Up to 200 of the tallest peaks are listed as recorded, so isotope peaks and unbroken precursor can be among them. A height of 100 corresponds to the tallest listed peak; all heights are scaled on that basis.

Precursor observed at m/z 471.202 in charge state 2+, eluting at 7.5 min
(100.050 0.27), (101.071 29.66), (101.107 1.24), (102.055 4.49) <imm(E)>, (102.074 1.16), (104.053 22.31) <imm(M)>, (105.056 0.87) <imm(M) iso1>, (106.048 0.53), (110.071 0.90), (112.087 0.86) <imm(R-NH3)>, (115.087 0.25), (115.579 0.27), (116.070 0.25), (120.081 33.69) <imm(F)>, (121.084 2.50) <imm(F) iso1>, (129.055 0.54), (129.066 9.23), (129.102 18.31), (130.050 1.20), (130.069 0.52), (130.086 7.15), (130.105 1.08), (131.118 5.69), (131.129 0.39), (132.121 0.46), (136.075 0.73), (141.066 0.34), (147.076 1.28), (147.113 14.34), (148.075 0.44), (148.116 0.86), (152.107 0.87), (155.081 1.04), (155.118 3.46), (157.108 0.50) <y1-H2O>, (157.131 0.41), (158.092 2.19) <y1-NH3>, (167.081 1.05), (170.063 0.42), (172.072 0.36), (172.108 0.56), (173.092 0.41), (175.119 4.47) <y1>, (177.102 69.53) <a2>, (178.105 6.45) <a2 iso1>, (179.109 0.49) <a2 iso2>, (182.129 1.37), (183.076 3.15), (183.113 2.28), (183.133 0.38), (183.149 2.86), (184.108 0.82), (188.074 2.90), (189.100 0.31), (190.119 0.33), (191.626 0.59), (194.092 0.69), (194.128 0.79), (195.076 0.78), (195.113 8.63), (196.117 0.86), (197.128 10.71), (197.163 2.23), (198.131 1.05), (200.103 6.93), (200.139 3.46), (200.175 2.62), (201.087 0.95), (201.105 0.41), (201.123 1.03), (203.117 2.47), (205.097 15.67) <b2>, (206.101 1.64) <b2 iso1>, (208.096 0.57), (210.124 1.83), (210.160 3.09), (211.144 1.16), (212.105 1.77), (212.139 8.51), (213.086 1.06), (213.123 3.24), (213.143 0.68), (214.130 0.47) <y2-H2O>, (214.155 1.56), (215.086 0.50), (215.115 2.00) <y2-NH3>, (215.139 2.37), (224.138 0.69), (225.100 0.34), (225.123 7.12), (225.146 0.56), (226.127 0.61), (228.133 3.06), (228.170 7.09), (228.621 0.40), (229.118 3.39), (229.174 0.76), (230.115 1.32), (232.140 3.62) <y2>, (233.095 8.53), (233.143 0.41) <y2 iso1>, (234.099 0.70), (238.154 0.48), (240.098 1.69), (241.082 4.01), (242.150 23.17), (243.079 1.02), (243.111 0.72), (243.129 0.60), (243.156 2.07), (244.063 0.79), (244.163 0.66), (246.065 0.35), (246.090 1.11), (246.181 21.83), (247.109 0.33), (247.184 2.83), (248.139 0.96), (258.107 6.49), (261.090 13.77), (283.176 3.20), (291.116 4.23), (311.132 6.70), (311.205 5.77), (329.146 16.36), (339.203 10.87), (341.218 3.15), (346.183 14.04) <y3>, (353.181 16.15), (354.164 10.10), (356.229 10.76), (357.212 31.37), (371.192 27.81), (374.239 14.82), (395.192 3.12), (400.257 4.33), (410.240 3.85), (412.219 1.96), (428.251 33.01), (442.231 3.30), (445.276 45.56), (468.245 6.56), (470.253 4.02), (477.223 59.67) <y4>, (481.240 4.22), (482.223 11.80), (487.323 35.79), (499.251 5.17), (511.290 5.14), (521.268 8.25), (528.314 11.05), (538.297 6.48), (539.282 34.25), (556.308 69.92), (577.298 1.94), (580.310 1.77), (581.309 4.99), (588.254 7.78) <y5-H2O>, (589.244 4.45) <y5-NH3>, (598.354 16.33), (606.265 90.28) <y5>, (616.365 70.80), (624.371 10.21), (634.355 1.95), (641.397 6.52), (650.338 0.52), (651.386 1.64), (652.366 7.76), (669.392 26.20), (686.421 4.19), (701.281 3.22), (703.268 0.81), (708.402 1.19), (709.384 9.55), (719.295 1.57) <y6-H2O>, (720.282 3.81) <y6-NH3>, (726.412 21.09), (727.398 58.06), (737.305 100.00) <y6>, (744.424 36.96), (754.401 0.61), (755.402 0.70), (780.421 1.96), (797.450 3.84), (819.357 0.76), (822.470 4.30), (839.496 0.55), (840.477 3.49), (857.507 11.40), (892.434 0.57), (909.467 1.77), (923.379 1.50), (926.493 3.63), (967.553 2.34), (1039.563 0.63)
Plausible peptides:
  GFMEMNGR (0.99)
Modifications: none
Explained intensity: 29%
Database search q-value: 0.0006
Observed mass: 940.389 Da
Order not shown by the fragments: G1-F2

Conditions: Protease used: trypsin. Spectra from Orbitrap Fusion Lumos.